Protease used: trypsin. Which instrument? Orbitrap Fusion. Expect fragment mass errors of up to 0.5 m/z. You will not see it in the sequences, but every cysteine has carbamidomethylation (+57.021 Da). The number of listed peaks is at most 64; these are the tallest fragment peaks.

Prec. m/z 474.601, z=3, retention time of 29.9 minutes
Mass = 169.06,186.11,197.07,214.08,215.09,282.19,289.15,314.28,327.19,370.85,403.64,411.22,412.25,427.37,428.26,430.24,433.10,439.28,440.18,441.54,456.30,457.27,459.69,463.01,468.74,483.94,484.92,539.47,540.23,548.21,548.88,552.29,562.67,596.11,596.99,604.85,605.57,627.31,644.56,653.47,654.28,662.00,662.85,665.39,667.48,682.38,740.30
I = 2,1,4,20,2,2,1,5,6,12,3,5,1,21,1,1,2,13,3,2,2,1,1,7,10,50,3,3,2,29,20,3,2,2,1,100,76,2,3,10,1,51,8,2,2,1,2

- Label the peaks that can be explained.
  627.31 → y_5
314.28 → y_5++
370.85 → y_6++ +L
427.37 → y_7++ +I
483.94 → y_8++ +L
548.21 → y_9++ +E
604.85 → y_10++ +L
662.00 → y_11++ +N
214.08 → b_2 +VN
327.19 → b_3 +L
456.30 → b_4 +E
197.07 → b_2-NH3
439.28 → b_4-NH3
552.29 → b_5-NH3
468.74 → prec-H2O+++
440.18 → b_4-NH3 isotope

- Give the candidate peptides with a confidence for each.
  VNLELILSNHNR, probability 0.99